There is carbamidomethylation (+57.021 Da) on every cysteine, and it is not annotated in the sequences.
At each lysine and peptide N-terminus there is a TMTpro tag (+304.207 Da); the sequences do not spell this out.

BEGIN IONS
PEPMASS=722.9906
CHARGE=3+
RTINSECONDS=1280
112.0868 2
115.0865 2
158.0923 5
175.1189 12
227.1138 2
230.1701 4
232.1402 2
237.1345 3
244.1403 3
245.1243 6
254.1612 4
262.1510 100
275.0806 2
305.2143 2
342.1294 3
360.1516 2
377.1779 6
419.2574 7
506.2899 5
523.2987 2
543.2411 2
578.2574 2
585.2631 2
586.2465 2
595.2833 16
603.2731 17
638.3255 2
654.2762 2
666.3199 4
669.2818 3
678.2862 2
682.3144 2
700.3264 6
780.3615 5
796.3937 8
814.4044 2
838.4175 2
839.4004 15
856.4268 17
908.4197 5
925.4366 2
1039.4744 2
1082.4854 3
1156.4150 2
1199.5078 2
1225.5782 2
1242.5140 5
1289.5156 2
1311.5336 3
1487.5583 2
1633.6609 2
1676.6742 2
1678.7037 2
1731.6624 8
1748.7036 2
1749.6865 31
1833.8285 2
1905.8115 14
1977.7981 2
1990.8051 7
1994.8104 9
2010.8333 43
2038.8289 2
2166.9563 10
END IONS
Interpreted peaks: 175.1189 y1 +R, 262.1510 y2 +S, 377.1779 y3 +D, 603.2731 y5 +PE, 856.4268 y7 +PR, 1748.7036 y14, 419.2574 b1 +N, 506.2899 b2 +S, 666.3199 b3 +C, 780.3615 b4 +N, 908.4197 b5 +Q, 1311.5336 b8 +CNE, 1905.8115 b13, 158.0923 y1-17, 244.1403 y2-18, 245.1243 y2-17, 360.1516 y3-17, 585.2631 y5-18, 586.2465 y5-17, 838.4175 y7-18, 839.4004 y7-17, 1082.4854 y9-17, 1242.5140 y10-17, 638.3255 a3, 2166.9563 precursor, 254.1612 PR internal, 275.0806 CN internal, 342.1294 PED internal, 595.2833 PRPED internal, 682.3144 PRPEDS internal, 112.0868 Imm-R-17, 305.2143 whole tag
Candidates, best first:
1. NSCNQCNEPRPEDSR (confidence 99%)
Modifications: only the fixed ones | Mass error: -0.2 ppm | Intensity explained: 63% | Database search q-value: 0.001 | Order taken from the database: C6-E8, P9-R10, P11-E12

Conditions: Sample species: Mus musculus. The sample: material: chondrocytes; extract: total protein (unenriched); fraction: 08. Peptides were generated by digestion with trypsin. Measured on Orbitrap Fusion Lumos.